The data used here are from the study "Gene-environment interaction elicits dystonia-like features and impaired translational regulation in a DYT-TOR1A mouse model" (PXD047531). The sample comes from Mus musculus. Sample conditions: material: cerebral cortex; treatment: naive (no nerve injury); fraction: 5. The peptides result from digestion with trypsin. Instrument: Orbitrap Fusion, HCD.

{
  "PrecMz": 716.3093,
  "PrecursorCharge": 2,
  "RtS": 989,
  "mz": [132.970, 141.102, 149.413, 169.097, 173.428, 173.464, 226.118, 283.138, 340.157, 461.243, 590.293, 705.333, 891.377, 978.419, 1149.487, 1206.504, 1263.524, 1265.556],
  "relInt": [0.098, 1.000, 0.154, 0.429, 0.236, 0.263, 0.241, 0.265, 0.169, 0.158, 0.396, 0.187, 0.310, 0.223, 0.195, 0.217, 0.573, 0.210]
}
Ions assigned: y4 (461.24), y5 +E (590.29), y8 +GED (891.38), y9 +S (978.42), y12 +GGG (1149.49), y13 +G (1206.50), y14 +G (1263.52), b2 +[Delta:H(2)C(2)]-AA (169.10), b3 +G (226.12), b4 +G (283.14), b5 +G (340.16), a2 (141.10)
Putative IDs:
1. [Delta:H(2)C(2)]-AAGGGGGSGEDEAQSR [highly likely]
Modifications: an acetaldehyde adduct on the N-terminus | Monoisotopic mass: 1430.6022 Da | Error: +1.3 ppm | Matched intensity: 78% | Cleavages seen: 8 of 15 | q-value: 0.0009 | Source protein: Golgi phosphoprotein 3 (Golph3, Q9CRA5) | Residues: 28-43 | Precursor neutral mass: 1430.604 Da | Order taken from the database: A1-A2, G9-D11, A13-R16